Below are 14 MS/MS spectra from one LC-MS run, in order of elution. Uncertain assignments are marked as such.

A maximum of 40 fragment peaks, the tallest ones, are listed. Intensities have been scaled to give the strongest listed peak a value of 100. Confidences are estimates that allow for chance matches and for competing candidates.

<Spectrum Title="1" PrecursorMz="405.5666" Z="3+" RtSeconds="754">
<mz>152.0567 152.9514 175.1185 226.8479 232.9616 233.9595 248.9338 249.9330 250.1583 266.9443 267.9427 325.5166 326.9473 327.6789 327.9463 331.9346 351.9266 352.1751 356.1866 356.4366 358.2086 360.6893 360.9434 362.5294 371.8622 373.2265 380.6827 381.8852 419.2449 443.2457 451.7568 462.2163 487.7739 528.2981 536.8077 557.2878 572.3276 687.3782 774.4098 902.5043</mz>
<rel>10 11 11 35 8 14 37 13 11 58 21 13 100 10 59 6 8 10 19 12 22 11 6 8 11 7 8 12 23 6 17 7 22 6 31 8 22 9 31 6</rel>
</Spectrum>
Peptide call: AAGIKSGSGKPNK, probability 99%
Precursor mass error: +0.1 ppm
Measured neutral mass: 1213.678 Da
Order not fixed by the main ion series: G3-I4, G7-K10, P11-K13
Matched peaks: 327.68 b_8-H2O 2+, 358.21 y_3, 381.89 y_12 3+, 443.25 y_9-NH3 2+, 451.76 y_9 2+, 528.30 y_11-NH3 2+, 536.81 y_11 2+, 572.33 y_12 2+, 687.38 y_7, 774.41 y_8, 902.50 y_9

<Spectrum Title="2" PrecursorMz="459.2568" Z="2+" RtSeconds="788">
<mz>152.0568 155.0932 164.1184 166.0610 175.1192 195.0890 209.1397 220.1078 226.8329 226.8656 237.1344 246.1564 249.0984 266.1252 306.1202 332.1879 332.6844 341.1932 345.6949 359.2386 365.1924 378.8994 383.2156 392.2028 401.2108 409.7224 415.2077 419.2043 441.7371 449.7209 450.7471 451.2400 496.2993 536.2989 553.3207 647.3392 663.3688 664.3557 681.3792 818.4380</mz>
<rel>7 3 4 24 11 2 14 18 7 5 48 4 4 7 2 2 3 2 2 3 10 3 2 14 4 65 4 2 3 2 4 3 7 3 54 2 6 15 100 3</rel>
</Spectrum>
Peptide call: VHQGHLAR, probability 99%
Precursor mass error: -0.1 ppm
Measured neutral mass: 916.499 Da
Order not fixed by the main ion series: none
Matched peaks: 175.12 y_1, 195.09 internal GH, 209.14 a_2, 237.13 b_2, 246.16 y_2, 266.13 internal HQ, 341.19 y_6 2+, 359.24 y_3, 365.19 b_3, 401.21 y_7-NH3 2+, 409.72 y_7 2+, 450.75 parent-NH3 2+, 496.30 y_4, 536.30 y_5-NH3, 553.32 y_5, 664.36 y_6-NH3, 681.38 y_6, 818.44 y_7

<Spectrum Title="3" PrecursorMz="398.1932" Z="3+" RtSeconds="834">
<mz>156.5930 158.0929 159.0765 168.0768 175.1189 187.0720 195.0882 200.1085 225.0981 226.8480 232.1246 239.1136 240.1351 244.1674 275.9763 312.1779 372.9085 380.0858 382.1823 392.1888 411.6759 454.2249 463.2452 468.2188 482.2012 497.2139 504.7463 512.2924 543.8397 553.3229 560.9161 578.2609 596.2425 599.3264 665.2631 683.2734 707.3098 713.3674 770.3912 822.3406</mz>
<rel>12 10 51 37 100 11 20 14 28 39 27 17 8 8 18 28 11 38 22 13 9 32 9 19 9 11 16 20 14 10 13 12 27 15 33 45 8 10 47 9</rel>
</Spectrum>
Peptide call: EKLDEDC[Carbamidomethyl]KR, probability 99%
Precursor mass error: +2.0 ppm
Measured neutral mass: 1191.558 Da
Order not fixed by the main ion series: E1-K2, C7-K8
Matched peaks: 158.09 y_1-NH3, 175.12 y_1, 232.12 y_3 2+, 240.14 b_2-H2O, 392.19 parent-H2O 3+, 411.68 y_6 2+, 463.25 y_3, 468.22 y_7 2+, 578.26 y_4, 707.31 y_5, 822.34 y_6

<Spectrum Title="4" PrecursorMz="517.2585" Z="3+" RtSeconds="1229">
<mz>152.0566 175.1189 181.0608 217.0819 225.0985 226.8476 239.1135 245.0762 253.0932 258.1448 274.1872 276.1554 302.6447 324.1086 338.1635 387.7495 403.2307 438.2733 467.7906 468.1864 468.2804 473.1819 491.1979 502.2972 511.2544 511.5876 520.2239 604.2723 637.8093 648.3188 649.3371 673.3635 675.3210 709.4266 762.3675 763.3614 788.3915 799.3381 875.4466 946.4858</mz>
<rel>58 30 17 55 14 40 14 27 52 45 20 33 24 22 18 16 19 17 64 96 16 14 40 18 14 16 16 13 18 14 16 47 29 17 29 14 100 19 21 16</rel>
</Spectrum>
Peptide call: DHTHLALNKEDEK, probability 99%
Precursor mass error: +0.3 ppm
Measured neutral mass: 1548.754 Da
Order not fixed by the main ion series: D1-H2, T3-H4, E10-D11, E12-K13
Matched peaks: 217.08 internal ED-CO, 225.10 a_2, 239.11 internal HT, 245.08 internal ED, 253.09 b_2, 258.14 y_2-H2O, 276.16 y_2, 302.64 b_5 2+, 338.16 b_6 2+, 491.20 b_4, 511.25 parent-H2O 3+, 511.59 parent-NH3 3+, 520.22 y_4, 637.81 b_11 2+, 648.32 y_5, 649.34 y_11 2+, 675.32 b_6, 762.37 y_6, 875.45 y_7, 946.49 y_8

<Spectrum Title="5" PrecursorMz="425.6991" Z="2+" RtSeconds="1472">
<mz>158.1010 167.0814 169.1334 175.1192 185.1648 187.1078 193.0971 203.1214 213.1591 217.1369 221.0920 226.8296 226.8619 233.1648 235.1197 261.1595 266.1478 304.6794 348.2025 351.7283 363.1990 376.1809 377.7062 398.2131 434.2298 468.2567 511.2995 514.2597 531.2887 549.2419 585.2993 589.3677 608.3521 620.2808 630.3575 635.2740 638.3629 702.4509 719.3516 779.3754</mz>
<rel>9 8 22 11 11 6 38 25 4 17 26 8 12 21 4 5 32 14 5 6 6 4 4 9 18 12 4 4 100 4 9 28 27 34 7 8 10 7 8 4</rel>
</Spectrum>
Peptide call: MVADMQR, probability 70% or MVVDC[Carbamidomethyl]AR, probability 20%
Different peptides fit this precursor.
Measured neutral mass: 849.384 Da
Matched peaks (top candidate): 175.12 y_1, 203.12 a_2, 549.24 y_4, 620.28 y_5, 719.35 y_6

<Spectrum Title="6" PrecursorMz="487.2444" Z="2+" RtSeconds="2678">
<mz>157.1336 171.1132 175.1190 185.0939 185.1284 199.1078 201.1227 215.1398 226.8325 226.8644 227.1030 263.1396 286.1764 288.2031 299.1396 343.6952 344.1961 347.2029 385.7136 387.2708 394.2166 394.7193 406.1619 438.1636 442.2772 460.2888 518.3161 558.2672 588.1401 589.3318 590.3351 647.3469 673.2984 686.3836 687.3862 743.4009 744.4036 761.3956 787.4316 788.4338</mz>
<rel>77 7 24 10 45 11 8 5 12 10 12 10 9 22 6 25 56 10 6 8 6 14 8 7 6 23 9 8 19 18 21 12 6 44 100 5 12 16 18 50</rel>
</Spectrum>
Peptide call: DPNEMLVR, probability 90%
Precursor mass error: +4.5 ppm
Measured neutral mass: 972.474 Da
Order not fixed by the main ion series: D1-P2, L6-V7
Matched peaks: 175.12 y_1, 185.09 a_2, 387.27 y_3, 438.16 b_4-H2O, 518.32 y_4, 647.35 y_5, 761.40 y_6

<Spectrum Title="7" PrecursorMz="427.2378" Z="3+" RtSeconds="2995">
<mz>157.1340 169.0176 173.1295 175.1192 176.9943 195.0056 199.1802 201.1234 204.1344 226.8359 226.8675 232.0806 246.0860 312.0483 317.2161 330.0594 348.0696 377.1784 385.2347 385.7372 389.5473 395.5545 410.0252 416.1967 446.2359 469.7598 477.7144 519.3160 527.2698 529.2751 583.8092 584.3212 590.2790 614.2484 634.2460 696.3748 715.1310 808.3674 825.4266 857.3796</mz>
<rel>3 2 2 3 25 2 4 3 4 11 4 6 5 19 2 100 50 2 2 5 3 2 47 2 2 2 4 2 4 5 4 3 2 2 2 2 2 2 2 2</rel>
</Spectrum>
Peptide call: LLDLEHQNAVK, probability 90%
Precursor mass error: -1.3 ppm
Measured neutral mass: 1278.692 Da
Order not fixed by the main ion series: H6-N8, A9-K11
Matched peaks: 199.18 a_2, 317.22 y_3, 469.76 y_8 2+, 527.27 y_9 2+, 583.81 y_10 2+, 584.32 b_5, 696.37 y_6, 825.43 y_7

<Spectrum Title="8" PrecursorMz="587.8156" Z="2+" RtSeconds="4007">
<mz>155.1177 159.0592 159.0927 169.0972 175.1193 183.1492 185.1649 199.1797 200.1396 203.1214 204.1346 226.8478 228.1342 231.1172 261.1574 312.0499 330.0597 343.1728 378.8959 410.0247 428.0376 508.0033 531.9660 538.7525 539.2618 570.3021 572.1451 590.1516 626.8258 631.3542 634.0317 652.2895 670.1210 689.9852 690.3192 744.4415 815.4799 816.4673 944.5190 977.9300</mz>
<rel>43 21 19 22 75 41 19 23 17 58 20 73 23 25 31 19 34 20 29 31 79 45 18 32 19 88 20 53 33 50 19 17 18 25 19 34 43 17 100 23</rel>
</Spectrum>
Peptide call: VMEALNAASLR, probability 99%
Precursor mass error: -0.8 ppm
Measured neutral mass: 1173.617 Da
Order not fixed by the main ion series: V1-M2, N6-L10
Matched peaks: 175.12 y_1, 203.12 a_2, 231.12 b_2, 631.35 y_6, 744.44 y_7, 815.48 y_8, 944.52 y_9

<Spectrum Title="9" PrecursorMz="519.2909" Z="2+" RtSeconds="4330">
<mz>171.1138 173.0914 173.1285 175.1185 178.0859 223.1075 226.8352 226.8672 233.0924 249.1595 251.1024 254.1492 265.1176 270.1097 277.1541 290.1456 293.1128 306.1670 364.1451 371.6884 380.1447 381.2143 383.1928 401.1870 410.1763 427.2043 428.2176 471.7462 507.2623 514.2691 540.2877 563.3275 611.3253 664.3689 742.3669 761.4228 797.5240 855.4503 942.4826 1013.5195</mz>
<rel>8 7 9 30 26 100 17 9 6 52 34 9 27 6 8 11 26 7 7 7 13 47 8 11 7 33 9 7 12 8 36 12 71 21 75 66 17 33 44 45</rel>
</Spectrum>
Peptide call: YLPTAMLTK, probability 90%
Precursor mass error: +4.4 ppm
Measured neutral mass: 1036.567 Da
Order not fixed by the main ion series: Y1-L2, T4-K9
Matched peaks: 249.16 a_2, 277.15 b_2, 381.21 y_7 2+, 401.19 internal PTAM, 514.27 internal PTAML, 664.37 y_6, 761.42 y_7
Further peaks fit a co-eluting peptide: YSYEASLMALHDR, 3+, precursor 519.25. Ions: 175.12 y_1, 251.10 b_2, 290.15 y_2, 427.20 y_3, 540.29 y_4, 611.33 y_5, 742.37 y_6, 855.45 y_7, 942.48 y_8, 1013.52 y_9

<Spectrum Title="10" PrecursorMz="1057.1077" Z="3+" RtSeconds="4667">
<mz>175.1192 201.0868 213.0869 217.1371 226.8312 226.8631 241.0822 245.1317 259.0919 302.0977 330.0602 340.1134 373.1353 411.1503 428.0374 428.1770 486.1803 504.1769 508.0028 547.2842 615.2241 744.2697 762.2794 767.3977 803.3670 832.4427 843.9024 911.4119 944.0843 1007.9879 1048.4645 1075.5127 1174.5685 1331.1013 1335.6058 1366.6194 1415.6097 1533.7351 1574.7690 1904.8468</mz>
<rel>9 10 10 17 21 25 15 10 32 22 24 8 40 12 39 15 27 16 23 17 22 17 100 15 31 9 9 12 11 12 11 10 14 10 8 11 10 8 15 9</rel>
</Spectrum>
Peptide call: DGEAMPIENHLQLNDETEENQPDSGEEE, probability 60% or another sequence or form, probability 40%
Measured neutral mass: 3168.301 Da
Matched peaks: 259.09 y_2-H2O, 302.10 b_3, 373.14 b_4, 428.18 internal QPDS, 486.18 internal PDSGE, 504.18 b_5, 615.22 internal PDSGEE, 744.27 y_7-H2O, 762.28 y_7, 1335.61 b_12

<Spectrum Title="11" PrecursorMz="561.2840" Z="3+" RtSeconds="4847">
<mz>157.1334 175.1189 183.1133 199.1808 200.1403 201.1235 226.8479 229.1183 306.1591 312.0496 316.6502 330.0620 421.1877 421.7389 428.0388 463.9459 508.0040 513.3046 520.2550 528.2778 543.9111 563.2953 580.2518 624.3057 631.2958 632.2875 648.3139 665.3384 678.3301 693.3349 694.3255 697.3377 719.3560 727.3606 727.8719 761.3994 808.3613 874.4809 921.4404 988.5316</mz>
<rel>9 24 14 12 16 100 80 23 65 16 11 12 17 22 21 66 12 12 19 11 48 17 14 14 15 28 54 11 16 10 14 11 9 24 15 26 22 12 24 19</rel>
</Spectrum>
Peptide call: DLVNDHNIIQVDMR, probability 99%
Precursor mass error: +2.9 ppm
Measured neutral mass: 1680.830 Da
Order not fixed by the main ion series: D1-L2, V3-D5
Matched peaks: 175.12 y_1, 201.12 a_2, 229.12 b_2, 306.16 y_2, 421.19 y_3, 520.26 y_4, 563.30 y_9 2+, 648.31 y_5, 727.36 y_12 2+, 761.40 y_6, 808.36 b_7, 874.48 y_7, 921.44 b_8, 988.53 y_8

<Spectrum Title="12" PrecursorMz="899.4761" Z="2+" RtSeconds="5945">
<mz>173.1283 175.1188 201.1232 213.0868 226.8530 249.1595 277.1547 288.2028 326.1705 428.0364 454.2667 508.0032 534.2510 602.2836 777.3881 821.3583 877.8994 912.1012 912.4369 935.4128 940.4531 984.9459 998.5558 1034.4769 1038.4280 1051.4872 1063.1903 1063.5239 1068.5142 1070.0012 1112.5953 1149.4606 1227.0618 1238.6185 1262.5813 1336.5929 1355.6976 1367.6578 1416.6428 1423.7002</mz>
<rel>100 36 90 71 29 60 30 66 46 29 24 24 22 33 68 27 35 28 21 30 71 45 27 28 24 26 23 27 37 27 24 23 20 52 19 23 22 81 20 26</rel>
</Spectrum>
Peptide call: VTIEGWNGPVEIDQIK, probability 90%
Precursor mass error: +3.8 ppm
Measured neutral mass: 1796.938 Da
Order not fixed by the main ion series: V1-T2, I3-E4, G5-W6, G8-K16
Matched peaks: 173.13 a_2, 201.12 b_2, 998.56 y_9, 1112.60 y_10, 1355.70 y_12

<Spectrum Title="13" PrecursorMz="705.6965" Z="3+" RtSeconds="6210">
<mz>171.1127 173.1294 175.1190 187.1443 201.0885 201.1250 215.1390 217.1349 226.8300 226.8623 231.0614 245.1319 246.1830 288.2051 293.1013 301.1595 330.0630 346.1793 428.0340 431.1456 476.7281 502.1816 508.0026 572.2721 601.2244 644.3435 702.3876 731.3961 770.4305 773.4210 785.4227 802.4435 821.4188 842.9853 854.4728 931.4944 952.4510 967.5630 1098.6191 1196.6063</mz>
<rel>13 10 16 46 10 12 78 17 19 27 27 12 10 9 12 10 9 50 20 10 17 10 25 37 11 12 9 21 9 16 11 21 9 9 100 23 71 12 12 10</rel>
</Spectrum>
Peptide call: DDAEALKKALEEAGAEVEVK, probability 90%
Precursor mass error: -3.1 ppm
Measured neutral mass: 2114.068 Da
Order not fixed by the main ion series: A3-E4, L6-E11, G14-E16, V17-E18, V19-K20
Matched peaks: 231.06 b_2, 246.18 y_2, 431.15 b_4, 502.18 b_5, 731.40 y_7, 785.42 y_8-NH3, 802.44 y_8, 821.42 b_16 2+, 842.99 y_16 2+, 931.49 y_9

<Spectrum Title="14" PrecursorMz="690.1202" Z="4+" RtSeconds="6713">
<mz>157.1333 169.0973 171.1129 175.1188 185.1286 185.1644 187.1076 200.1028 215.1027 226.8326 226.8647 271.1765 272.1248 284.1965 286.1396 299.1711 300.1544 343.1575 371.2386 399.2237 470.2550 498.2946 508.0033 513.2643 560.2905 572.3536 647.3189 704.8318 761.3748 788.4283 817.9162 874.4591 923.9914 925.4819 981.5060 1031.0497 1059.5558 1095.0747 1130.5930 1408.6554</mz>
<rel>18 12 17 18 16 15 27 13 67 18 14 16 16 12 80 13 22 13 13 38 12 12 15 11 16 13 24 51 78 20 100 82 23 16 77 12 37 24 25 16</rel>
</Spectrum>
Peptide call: VDALVAAGVDVLLIDSSHGHSEGVLQR, probability 99%
Precursor mass error: +2.2 ppm
Measured neutral mass: 2756.452 Da
Order not fixed by the main ion series: V1-D2, H18-G19, S21-E22, G23-Q26
Matched peaks: 157.13 internal AL-CO, 171.11 internal VA, 175.12 y_1, 185.13 internal AL, 187.11 a_2, 200.10 internal AAG, 215.10 b_2, 272.12 internal GVD, 284.20 internal ALV, 286.14 b_3, 299.17 internal VAAG, 300.15 internal DAL, 399.22 b_4, 498.29 b_5, 560.29 y_10 2+, 572.35 y_5, 647.32 y_12 2+, 704.83 y_13 2+, 761.37 y_14 2+, 788.43 y_7, 817.92 y_15 2+, 874.46 y_16 2+, 923.99 y_17 2+, 925.48 y_8, 981.51 y_18 2+, 1031.05 y_19 2+, 1059.56 y_20 2+, 1095.07 y_21 2+, 1130.59 y_22 2+, 1408.66 y_13

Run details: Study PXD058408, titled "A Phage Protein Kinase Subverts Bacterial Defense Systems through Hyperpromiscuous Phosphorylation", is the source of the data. The material is from Escherichia coli. Experimental condition: material: cells. Digestion of the proteins employed trypsin. Fragmented using HCD.